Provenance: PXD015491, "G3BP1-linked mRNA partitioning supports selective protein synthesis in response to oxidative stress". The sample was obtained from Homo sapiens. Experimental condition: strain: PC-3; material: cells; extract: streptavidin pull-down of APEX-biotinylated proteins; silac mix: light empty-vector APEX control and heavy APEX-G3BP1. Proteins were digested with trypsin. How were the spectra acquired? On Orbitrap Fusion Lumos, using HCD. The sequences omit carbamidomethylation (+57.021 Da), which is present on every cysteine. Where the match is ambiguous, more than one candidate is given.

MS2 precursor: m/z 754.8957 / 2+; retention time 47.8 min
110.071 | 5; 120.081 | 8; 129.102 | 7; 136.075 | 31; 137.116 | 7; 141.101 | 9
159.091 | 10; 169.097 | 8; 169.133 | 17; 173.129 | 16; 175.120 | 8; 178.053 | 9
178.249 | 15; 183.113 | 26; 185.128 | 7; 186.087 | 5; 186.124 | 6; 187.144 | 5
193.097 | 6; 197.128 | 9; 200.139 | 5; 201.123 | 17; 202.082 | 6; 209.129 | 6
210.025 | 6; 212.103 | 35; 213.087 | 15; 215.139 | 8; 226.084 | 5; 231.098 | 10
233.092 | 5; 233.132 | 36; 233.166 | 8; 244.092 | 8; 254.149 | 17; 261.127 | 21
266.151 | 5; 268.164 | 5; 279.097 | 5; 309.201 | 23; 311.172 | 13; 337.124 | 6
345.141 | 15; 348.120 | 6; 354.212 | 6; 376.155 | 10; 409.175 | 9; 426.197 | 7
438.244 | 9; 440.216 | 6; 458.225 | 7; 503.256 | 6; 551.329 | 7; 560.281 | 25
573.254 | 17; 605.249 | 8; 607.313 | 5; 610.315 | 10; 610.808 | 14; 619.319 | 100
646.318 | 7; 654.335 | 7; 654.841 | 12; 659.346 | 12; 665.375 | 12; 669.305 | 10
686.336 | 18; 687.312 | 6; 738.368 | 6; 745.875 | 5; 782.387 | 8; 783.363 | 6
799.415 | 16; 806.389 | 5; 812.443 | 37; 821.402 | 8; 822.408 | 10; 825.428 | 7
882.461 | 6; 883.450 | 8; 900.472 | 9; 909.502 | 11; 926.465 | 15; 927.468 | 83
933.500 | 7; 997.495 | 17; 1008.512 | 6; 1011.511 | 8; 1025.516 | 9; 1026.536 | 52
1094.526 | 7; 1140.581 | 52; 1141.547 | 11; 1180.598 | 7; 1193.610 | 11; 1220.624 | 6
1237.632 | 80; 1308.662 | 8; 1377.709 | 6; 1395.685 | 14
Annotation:
| m/z | ion |
|---|---|
| 309.20 | y3 |
| 438.24 | y4 |
| 551.33 | y5 |
| 665.38 | y6 |
| 812.44 | y7 |
| 927.47 | y8 |
| 1026.54 | y9 |
| 1140.58 | y10 |
| 1237.63 | y11 |
| 619.32 | y11^2 |
| 1308.66 | y12 |
| 654.84 | y12^2 |
| 201.12 | b2 |
| 137.12 | y1-H2O |
| 610.32 | y11-H2O^2 |
| 610.81 | y11-NH3^2 |
| 646.32 | y12-NH3^2 |
| 183.11 | b2-H2O |
| 254.15 | b3-H2O |
| 173.13 | a2 |
| 141.10 | int. AP-CO |
| 169.10 | int. AP |
| 212.10 | int. PN |
| 311.17 | int. PNV |
| 426.20 | int. PNVD |
| 687.31 | int. PNVDFN |
| 120.08 | imm. F |
Best candidate: ISAPNVDFNLEGPK(+8) (prob. 0.99)
Formula: C61[13C]6H105N15[15N]2O22
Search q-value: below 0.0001
Order taken from the database: I1-S2, G12-K14